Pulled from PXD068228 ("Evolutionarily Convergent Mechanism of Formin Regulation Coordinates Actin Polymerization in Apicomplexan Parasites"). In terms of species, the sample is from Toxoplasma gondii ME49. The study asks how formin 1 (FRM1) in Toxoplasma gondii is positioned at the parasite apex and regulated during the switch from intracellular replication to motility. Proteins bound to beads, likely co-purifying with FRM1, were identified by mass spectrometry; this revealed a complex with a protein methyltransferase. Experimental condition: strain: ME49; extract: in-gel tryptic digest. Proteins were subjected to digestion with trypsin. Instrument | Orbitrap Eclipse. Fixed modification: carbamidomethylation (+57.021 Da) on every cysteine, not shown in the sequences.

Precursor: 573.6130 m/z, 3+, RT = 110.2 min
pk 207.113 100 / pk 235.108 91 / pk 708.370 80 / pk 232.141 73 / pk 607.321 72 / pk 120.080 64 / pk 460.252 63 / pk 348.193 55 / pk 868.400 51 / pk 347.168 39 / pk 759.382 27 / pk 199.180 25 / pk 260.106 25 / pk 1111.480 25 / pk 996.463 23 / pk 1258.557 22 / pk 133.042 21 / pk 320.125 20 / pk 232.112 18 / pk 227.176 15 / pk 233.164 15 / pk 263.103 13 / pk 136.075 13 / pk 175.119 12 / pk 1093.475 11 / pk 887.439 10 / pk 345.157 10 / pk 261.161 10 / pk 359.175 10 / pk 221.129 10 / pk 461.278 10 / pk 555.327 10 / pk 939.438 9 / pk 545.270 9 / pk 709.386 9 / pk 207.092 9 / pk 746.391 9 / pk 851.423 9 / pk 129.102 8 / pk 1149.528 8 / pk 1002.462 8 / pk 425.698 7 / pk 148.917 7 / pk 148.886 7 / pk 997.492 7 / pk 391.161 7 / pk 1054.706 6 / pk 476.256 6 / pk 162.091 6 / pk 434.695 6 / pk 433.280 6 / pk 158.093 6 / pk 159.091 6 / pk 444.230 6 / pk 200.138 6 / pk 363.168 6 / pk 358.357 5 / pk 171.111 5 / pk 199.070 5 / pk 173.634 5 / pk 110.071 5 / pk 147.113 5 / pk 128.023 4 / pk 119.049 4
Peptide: SFLIFDGACTFLDGR
Probability: 99%
Modifications: only the fixed ones; Calculated monoisotopic mass: 1717.8134 Da; Precursor mass error: +2.2 ppm; Share of listed intensity explained: 76%; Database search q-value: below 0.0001; Observed mass: 1717.817 Da; Residues whose order the peaks leave open: S1-F2
Peak assignments:
pk 207.113 100 <a2+> / pk 235.108 91 <b2+> / pk 708.370 80 <y6+> / pk 232.141 73 <y2+> / pk 607.321 72 <y5+> / pk 120.080 64 <immonium F> / pk 460.252 63 <y4+> / pk 348.193 55 <b3+> / pk 868.400 51 <y7+> / pk 347.168 39 <y3+> / pk 759.382 27 <unassigned> / pk 199.180 25 <internal LI-CO> / pk 260.106 25 <unassigned> / pk 1111.480 25 <y10+> / pk 996.463 23 <y9+> / pk 1258.557 22 <y11+> / pk 133.042 21 <immonium C(cam)> / pk 320.125 20 <internal FDG> / pk 232.112 18 <unassigned> / pk 227.176 15 <internal LI> / pk 233.164 15 <internal FL-CO> / pk 263.103 13 <internal FD> / pk 136.075 13 <unassigned> / pk 175.119 12 <y1+> / pk 1093.475 11 <y10-H2O+> / pk 887.439 10 <unassigned> / pk 345.157 10 <unassigned> / pk 261.161 10 <internal FL> / pk 359.175 10 <unassigned> / pk 221.129 10 <unassigned> / pk 461.278 10 <b4+> / pk 555.327 10 <unassigned> / pk 939.438 9 <y8+> / pk 545.270 9 <unassigned> / pk 709.386 9 <unassigned> / pk 207.092 9 <unassigned> / pk 746.391 9 <unassigned> / pk 851.423 9 <b8+> / pk 129.102 8 <unassigned> / pk 1149.528 8 <unassigned> / pk 1002.462 8 <unassigned> / pk 425.698 7 <y7-H2O++> / pk 148.917 7 <unassigned> / pk 148.886 7 <unassigned> / pk 997.492 7 <unassigned> / pk 391.161 7 <internal FDGA> / pk 1054.706 6 <unassigned> / pk 476.256 6 <unassigned> / pk 162.091 6 <unassigned> / pk 434.695 6 <unassigned> / pk 433.280 6 <a4+> / pk 158.093 6 <y1-NH3+> / pk 159.091 6 <unassigned> / pk 444.230 6 <unassigned> / pk 200.138 6 <unassigned> / pk 363.168 6 <unassigned> / pk 358.357 5 <unassigned> / pk 171.111 5 <unassigned> / pk 199.070 5 <unassigned> / pk 173.634 5 <unassigned> / pk 110.071 5 <unassigned> / pk 147.113 5 <unassigned> / pk 128.023 4 <unassigned> / pk 119.049 4 <unassigned>